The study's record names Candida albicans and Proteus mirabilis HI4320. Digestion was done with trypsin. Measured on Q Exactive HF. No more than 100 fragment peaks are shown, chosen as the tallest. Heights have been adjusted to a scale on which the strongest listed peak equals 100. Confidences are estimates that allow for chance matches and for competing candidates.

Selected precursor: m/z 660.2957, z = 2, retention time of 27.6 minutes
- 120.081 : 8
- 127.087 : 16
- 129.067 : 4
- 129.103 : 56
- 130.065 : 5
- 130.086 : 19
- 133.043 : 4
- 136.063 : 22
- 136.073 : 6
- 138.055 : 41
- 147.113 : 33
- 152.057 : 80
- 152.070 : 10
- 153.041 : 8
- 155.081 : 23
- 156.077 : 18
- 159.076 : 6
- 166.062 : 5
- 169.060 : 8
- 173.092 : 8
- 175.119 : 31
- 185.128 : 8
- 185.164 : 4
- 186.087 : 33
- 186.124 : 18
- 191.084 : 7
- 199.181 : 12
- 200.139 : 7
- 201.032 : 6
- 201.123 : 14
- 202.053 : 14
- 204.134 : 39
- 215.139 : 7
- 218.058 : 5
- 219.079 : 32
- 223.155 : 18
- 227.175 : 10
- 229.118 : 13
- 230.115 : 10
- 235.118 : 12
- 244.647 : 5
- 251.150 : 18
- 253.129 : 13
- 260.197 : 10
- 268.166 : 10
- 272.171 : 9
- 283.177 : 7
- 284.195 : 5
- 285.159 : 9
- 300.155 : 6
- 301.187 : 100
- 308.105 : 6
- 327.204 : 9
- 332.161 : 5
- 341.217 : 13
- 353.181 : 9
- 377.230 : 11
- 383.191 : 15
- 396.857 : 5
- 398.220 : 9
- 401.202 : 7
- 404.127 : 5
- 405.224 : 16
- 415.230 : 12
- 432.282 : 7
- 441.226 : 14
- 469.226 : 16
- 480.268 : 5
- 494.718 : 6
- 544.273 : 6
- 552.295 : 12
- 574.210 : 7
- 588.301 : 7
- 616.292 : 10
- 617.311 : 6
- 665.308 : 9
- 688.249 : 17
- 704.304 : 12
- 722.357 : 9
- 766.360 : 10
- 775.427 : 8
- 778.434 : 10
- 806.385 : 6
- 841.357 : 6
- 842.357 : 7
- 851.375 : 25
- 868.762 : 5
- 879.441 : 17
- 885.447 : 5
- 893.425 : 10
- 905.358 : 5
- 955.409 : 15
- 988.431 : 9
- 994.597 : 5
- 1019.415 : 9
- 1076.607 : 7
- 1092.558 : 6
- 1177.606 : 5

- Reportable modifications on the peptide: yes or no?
  Yes, namely oxidation on M2 and carbamidomethylation on C6.

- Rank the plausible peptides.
  AM(ox)LHFC(cam)ENPGK
Estimated confidence: 99%

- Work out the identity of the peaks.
  147.113	y1
204.134	y2
301.187	y3
415.230	y4
544.273	y5
704.304	y6
851.375	y7
988.431	y8
494.718	y8^2+
219.079	b2
332.161	b3
469.226	b4
616.292	b5
905.358	b7
1019.415	b8
129.103	y1-H2O
130.086	y1-NH3
186.124	y2-H2O
283.177	y3-H2O
155.081	b2-CH4SO
268.166	b3-CH4SO
405.224	b4-CH4SO
552.295	b5-CH4SO
955.409	b8-CH4SO
191.084	a2
441.226	a4
398.220	LHF internal
574.210	HFC(cam)E internal
120.081	F immonium
133.043	C(cam) immonium

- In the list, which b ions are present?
  b2, b3, b4, b5, b7 and b8.

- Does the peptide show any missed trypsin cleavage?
  There are none.